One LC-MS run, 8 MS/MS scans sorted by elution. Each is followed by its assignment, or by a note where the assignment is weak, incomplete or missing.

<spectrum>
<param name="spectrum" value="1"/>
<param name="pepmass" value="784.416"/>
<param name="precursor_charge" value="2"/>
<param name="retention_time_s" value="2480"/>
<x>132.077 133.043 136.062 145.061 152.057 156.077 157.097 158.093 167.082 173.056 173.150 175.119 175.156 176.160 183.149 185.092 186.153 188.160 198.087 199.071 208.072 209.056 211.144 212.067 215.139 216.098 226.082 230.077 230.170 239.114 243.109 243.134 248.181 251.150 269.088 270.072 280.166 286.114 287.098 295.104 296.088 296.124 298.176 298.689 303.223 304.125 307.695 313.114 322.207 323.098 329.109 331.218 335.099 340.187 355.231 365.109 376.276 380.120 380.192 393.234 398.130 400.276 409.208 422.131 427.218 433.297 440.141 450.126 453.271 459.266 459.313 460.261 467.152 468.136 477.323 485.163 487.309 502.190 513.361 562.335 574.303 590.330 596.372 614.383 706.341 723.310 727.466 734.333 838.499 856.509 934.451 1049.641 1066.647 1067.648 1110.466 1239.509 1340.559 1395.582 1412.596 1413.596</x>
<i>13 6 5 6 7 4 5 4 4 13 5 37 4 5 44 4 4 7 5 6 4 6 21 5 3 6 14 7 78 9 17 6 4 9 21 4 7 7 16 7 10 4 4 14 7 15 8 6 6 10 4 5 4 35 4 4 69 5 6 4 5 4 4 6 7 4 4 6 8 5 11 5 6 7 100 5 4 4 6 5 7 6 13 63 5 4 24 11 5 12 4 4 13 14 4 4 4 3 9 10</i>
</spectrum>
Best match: GDNQSPIELHTK[+229.1629], 99%
Chemical formula: C64[13C]4H111N18[15N]O23
Monoisotopic mass: 1566.8205 Da
Order not fixed by the main ion series: G1-D2, Q4-S5, P6-I7
Peak identities: 145.061 (a_2); 173.056 (b_2); 230.170 (intact tag); 269.088 (b_3-H2O); 270.072 (b_3-NH3); 280.166 (SPI-H2O internal); 287.098 (b_3); 298.176 (SPI internal); 340.187 (PIE internal); 376.276 (y_1); 380.192 (ELH internal); 398.130 (b_4-NH3); 427.218 (SPIE internal); 453.271 (PIEL internal); 459.313 (y_2-H2O); 477.323 (y_2); 485.163 (b_5-NH3); 502.190 (b_5); 590.330 (PIELH internal); 596.372 (y_3-H2O); 614.383 (y_3); 727.466 (y_4); 838.499 (y_5-H2O); 856.509 (y_5); 1066.647 (y_7); 1067.648 (y_7 iso1)

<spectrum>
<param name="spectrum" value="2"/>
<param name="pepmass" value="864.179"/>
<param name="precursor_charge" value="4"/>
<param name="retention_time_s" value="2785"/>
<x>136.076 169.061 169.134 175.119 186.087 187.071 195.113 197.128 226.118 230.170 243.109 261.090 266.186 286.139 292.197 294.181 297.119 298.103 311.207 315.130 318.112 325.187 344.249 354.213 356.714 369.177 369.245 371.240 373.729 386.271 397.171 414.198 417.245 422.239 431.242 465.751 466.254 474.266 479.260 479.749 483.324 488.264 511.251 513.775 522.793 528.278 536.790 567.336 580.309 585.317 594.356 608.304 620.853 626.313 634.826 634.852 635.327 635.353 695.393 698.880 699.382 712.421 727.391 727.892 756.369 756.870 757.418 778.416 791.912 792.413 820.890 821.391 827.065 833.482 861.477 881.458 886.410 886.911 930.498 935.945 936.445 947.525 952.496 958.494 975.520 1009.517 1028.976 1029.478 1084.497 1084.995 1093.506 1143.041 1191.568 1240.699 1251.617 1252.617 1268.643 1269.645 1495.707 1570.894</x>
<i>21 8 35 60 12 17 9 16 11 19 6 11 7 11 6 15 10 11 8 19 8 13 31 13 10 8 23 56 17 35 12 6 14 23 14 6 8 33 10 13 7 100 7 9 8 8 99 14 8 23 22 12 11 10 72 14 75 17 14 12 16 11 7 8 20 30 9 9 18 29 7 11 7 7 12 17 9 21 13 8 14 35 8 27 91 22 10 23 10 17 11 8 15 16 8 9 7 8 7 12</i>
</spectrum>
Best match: [+229.1629]-RPQYSNPPVQGEVMEGADNQGAGEQGRPVR picked at isotope +1, 90%
Chemical formula: C141[13C]4H231N46[15N]O49S
Monoisotopic mass: 3451.6854 Da
Order not fixed by the main ion series: Q3-S5, G16-D18, N19-Q20, G21-E24, Q25-R27, P28-V29
Peak identities: 136.076 (imm(Y)); 169.061 (GE-H2O internal); 169.134 (PV-CO internal); 175.119 (y_1); 186.087 (QG internal); 187.071 (GE internal); 195.113 (PP internal); 197.128 (PV internal); 226.118 (PQ internal); 230.170 (intact tag); 243.109 (NQ internal); 261.090 (ME internal); 286.139 (GEV internal); 294.181 (PPV internal); 297.119 (QGE-H2O internal); 315.130 (QGE internal); 318.112 (MEG internal); 325.187 (PVQ internal); 354.213 (y_3-NH3); 356.714 (y_6++); 371.240 (y_3); 386.271 (b_1); 414.198 (VQGE internal); 422.239 (b_5-H2O++); 431.242 (b_5++); 479.260 (b_6-H2O++); 479.749 (b_6-NH3++); 483.324 (b_2); 488.264 (b_6++); 511.251 (PVQGE internal); 513.775 (y_10++); 528.278 (b_7-NH3++); 536.790 (b_7++); 567.336 (y_5-NH3); 585.317 (b_8++); 594.356 (b_3-NH3); 608.304 (PPVQGE internal); 626.313 (y_12-NH3++); 634.826 (y_12++); 634.852 (b_9++); 635.327 (y_12++ iso1); 635.353 (b_9++ iso1); 695.393 (y_6-NH3); 698.880 (b_10++); 699.382 (b_10++ iso1); 712.421 (y_6); 727.391 (b_11++); 727.892 (b_11++ iso1); 756.369 (y_15++); 756.870 (y_15++ iso1); 757.418 (b_4-NH3); 791.912 (b_12++); 792.413 (b_12++ iso1); 820.890 (y_16++); 821.391 (y_16++ iso1); 833.482 (a_5); 861.477 (b_5); 881.458 (y_8-NH3); 886.410 (y_17++); 886.911 (y_17++ iso1); 935.945 (y_18++); 936.445 (y_18++ iso1); 947.525 (a_6); 952.496 (y_9-NH3); 958.494 (b_6-NH3); 975.520 (b_6); 1009.517 (y_10-NH3); 1028.976 (y_20++); 1029.478 (y_20++ iso1); 1251.617 (y_12-NH3); 1252.617 (y_12-NH3 iso1); 1268.643 (y_12); 1269.645 (y_12 iso1)

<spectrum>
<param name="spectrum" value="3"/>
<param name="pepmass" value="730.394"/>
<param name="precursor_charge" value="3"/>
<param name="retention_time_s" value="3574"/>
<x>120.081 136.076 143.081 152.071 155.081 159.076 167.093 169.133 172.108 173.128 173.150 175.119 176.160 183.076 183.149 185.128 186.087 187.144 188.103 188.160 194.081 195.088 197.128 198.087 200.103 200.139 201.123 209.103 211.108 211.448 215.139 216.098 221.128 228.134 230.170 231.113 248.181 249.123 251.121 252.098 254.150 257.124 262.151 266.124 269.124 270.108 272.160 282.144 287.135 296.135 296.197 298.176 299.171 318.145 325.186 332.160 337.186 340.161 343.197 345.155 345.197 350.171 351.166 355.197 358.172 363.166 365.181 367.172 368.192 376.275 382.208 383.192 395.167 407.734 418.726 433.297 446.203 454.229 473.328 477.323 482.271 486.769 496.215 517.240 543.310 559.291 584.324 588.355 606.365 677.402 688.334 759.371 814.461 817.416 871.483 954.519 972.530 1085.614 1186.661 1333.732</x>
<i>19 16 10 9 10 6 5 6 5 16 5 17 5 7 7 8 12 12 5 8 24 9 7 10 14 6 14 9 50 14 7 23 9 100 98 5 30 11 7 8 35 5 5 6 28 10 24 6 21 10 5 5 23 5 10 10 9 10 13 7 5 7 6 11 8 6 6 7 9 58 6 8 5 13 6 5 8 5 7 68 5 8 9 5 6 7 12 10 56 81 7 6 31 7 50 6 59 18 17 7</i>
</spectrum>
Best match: VQASLAANTFTITGHAETK[+229.1629], 99%
Chemical formula: C93[13C]4H158N25[15N]O31
Monoisotopic mass: 2188.1691 Da
Order not fixed by the main ion series: V1-Q2, S4-T9
Peak identities: 120.081 (imm(F)); 143.081 (AA internal); 159.076 (AS internal); 167.093 (GH-CO internal); 172.108 (QA-CO internal); 173.128 (SL-CO internal); 185.128 (LA internal); 186.087 (AN internal); 187.144 (TI-CO internal); 188.103 (NT-CO internal); 195.088 (GH internal); 197.128 (TI-H2O internal); 198.087 (NT-H2O internal); 200.103 (QA internal); 200.139 (a_2); 201.123 (SL internal); 209.103 (HA internal); 211.108 (b_2-NH3); 215.139 (TI internal); 216.098 (NT internal); 221.128 (TF-CO internal); 228.134 (b_2); 230.170 (intact tag); 231.113 (TF-H2O internal); 249.123 (TF internal); 254.150 (ASL-H2O internal); 257.124 (AAN internal); 266.124 (GHA internal); 269.124 (QAS-H2O internal); 272.160 (ASL internal); 282.144 (b_3-NH3); 287.135 (QAS internal); 296.135 (TGH internal); 299.171 (b_3); 332.160 (TFT-H2O internal); 343.197 (ASLA internal); 345.155 (NTF-H2O internal); 350.171 (TFT internal); 358.172 (AANT internal); 363.166 (NTF internal); 367.172 (TGHA internal); 368.192 (b_4-H2O); 376.275 (y_1); 395.167 (GHAE internal); 407.734 (y_5++); 477.323 (y_2); 486.769 (y_7++); 543.310 (y_8++); 588.355 (y_3-H2O); 606.365 (y_3); 677.402 (y_4); 814.461 (y_5); 871.483 (y_6); 954.519 (y_7-H2O); 972.530 (y_7); 1085.614 (y_8); 1186.661 (y_9); 1333.732 (y_10)

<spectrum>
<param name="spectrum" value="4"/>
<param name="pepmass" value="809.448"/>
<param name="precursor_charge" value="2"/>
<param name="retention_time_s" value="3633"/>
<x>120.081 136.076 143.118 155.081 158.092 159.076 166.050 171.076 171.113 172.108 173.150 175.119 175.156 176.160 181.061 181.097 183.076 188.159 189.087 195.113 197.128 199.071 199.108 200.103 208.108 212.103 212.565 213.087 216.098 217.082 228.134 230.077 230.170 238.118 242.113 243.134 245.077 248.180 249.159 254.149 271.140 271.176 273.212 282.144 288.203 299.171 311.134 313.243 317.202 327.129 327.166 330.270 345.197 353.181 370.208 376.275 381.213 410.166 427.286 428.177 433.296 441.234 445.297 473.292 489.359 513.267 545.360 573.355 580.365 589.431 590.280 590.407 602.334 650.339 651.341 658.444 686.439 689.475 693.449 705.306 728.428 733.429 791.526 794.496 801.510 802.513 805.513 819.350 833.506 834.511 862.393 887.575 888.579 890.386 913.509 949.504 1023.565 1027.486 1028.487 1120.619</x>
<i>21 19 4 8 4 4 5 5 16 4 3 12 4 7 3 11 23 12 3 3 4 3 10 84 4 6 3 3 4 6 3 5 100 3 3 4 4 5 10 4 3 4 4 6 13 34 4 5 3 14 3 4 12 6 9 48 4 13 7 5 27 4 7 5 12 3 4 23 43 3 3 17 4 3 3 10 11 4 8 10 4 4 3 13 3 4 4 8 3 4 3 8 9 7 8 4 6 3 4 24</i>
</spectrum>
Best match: AQVAQPGGDTIFGK[+229.1629], 99%
Chemical formula: C69[13C]4H117N18[15N]O22
Monoisotopic mass: 1616.8725 Da
Order not fixed by the main ion series: A1-Q2, G7-D9
Peak identities: 120.081 (imm(F)); 172.108 (a_2); 183.076 (b_2-NH3); 200.103 (b_2); 212.103 (PGG internal); 230.077 (GGD internal); 230.170 (intact tag); 271.176 (a_3); 282.144 (b_3-NH3); 299.171 (b_3); 327.129 (PGGD internal); 353.181 (b_4-NH3); 370.208 (b_4); 376.275 (y_1); 428.177 (PGGDT internal); 433.296 (y_2); 580.365 (y_3); 693.449 (y_4); 794.496 (y_5); 1023.565 (y_8); 1120.619 (y_9)

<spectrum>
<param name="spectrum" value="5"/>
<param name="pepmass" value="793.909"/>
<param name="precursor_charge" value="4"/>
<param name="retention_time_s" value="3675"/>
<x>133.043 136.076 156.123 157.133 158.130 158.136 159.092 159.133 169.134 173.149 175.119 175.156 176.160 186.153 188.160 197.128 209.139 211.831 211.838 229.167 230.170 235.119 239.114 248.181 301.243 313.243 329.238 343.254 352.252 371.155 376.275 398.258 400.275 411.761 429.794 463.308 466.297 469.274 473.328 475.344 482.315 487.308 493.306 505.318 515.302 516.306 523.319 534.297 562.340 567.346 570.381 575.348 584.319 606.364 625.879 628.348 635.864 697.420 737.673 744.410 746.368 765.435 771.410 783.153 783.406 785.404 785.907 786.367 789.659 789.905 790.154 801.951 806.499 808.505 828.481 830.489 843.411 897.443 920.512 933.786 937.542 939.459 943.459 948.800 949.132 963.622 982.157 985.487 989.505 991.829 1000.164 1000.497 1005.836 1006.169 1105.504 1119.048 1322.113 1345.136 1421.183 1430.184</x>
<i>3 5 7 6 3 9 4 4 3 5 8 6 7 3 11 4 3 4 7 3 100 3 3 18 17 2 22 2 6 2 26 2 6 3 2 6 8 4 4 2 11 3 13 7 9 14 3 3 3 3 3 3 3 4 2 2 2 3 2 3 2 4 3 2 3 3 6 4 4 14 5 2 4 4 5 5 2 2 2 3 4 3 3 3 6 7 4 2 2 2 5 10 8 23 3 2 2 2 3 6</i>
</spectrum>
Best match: [+229.1629]-VHTVRDEEC[+57.0215]SELSMVADK[+229.1629]TEK[+229.1629] + a sodium ion in place of a proton (+21.982 Da) (site open), 90%
Peak identities: 133.043 (imm(C(cam))); 230.170 (intact tag); 301.243 (a_1); 329.238 (b_1); 376.275 (y_1); 411.761 (b_5++); 466.297 (b_2); 469.274 (b_6++); 482.315 (y_4++); 487.308 (y_2-H2O); 505.318 (y_2); 567.346 (b_3); 606.364 (y_3); 786.367 (b_11++); 789.659 (parent-NH3++++); 789.905 (parent-NH3++++ iso1); 790.154 (parent-NH3++++ iso2); 920.512 (b_6-NH3); 937.542 (b_6); 948.800 (y_20+++); 949.132 (y_20+++ iso1); 963.622 (y_4); 989.505 (y_13++); 1105.504 (b_17++)

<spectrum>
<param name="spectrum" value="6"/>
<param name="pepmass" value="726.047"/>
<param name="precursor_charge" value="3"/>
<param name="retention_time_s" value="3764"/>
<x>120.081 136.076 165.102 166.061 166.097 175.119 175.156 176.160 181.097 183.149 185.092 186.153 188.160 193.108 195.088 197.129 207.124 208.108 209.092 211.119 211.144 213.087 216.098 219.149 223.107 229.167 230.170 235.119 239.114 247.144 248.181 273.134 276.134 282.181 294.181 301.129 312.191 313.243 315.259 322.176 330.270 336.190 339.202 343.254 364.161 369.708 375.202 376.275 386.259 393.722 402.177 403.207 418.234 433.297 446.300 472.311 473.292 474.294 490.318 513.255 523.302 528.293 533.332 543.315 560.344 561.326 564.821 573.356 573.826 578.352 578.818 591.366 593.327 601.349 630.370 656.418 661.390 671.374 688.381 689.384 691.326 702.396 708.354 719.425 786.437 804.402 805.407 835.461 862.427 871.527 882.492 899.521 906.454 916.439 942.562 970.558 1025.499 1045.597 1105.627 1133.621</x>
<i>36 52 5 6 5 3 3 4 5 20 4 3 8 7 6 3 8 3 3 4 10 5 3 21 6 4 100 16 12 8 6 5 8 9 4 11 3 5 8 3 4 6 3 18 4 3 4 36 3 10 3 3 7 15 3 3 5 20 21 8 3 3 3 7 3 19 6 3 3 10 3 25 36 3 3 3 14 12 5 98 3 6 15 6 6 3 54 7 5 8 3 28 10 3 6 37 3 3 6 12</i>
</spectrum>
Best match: [+229.1629]-LMSQPLAYHTPDC[+57.0215]GK[+229.1629], 99%
Chemical formula: C90[13C]8H156N22[15N]2O27S2
Monoisotopic mass: 2175.1222 Da
Order not fixed by the main ion series: none
Peak identities: 136.076 (imm(Y)); 183.149 (PL-CO internal); 185.092 (PD-CO internal); 211.119 (HT-CO internal); 211.144 (PL internal); 213.087 (PD internal); 216.098 (SQ internal); 230.170 (intact tag); 239.114 (HT internal); 273.134 (YH-CO internal); 282.181 (PLA internal); 301.129 (YH internal); 315.259 (a_1); 339.202 (QPL internal); 343.254 (b_1); 376.275 (y_1); 402.177 (YHT internal); 403.207 (y_5++); 433.297 (y_2); 446.300 (a_2); 474.294 (b_2); 513.255 (y_7-H2O++); 533.332 (a_3); 543.315 (b_3-H2O); 561.326 (b_3); 593.327 (y_3); 661.390 (a_4); 671.374 (b_4-H2O); 689.384 (b_4); 691.326 (y_4-NH3); 708.354 (y_4); 786.437 (b_5); 805.407 (y_5); 871.527 (a_6); 882.492 (b_6-NH3); 899.521 (b_6); 906.454 (y_6); 942.562 (a_7); 970.558 (b_7); 1025.499 (y_7-H2O); 1105.627 (a_8); 1133.621 (b_8)

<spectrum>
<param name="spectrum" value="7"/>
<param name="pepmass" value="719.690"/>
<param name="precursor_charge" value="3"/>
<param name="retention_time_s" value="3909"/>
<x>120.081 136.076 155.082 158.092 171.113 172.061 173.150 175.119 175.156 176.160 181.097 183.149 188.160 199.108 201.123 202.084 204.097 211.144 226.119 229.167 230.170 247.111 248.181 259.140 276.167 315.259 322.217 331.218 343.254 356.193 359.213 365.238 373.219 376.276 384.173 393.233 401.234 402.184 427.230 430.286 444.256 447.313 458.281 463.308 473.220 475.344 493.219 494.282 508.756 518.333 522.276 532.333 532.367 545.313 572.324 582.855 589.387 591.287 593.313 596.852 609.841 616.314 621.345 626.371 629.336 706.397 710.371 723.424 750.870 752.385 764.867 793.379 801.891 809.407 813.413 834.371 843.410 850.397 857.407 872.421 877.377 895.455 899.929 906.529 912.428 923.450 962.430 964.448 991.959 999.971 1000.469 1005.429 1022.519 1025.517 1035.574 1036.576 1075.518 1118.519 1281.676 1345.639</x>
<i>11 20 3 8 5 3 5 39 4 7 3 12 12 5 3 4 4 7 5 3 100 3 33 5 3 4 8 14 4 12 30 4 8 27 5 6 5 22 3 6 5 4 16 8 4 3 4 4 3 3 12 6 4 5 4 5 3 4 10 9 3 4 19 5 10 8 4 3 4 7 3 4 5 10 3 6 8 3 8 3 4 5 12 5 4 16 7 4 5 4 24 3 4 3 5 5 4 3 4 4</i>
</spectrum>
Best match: no peptide assigned

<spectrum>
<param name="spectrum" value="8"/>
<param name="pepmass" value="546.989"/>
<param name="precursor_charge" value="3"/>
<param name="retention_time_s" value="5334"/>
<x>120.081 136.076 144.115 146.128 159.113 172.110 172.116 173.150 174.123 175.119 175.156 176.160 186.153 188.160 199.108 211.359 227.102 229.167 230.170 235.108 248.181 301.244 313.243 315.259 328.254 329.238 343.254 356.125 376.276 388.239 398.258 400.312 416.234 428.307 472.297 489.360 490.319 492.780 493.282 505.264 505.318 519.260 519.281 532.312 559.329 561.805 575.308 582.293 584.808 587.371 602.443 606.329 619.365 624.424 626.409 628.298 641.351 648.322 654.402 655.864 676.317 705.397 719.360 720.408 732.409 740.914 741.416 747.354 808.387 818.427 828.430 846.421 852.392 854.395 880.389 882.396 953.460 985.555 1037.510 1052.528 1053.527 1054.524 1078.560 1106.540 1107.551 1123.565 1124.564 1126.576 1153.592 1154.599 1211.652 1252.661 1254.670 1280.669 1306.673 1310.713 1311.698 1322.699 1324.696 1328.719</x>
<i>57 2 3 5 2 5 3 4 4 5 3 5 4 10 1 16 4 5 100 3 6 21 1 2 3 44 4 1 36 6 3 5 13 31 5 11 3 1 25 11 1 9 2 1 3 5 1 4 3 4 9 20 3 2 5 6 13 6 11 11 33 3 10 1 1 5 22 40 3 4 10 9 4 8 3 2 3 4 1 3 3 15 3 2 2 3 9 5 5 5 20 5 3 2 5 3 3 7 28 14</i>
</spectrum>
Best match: [+229.1629]-VVPEMTEILK[+229.1629] with a sodium ion in place of a proton (+21.982 Da) (unlocalised), 90%
Peak identities: 230.170 (intact tag); 301.244 (a_1); 329.238 (b_1); 376.276 (y_1); 400.312 (a_2); 428.307 (b_2); 489.360 (y_2); 493.282 (y_6++); 602.443 (y_3); 606.329 (y_8++); 626.409 (a_4); 654.402 (b_4); 655.864 (y_9++); 985.555 (y_6); 1037.510 (b_7); 1211.652 (y_8); 1310.713 (y_9)

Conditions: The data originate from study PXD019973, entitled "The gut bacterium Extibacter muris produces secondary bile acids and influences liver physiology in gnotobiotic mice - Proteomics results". Taxonomy: Mus musculus. The peptides result from digestion with trypsin. The instrument used was Q Exactive HF.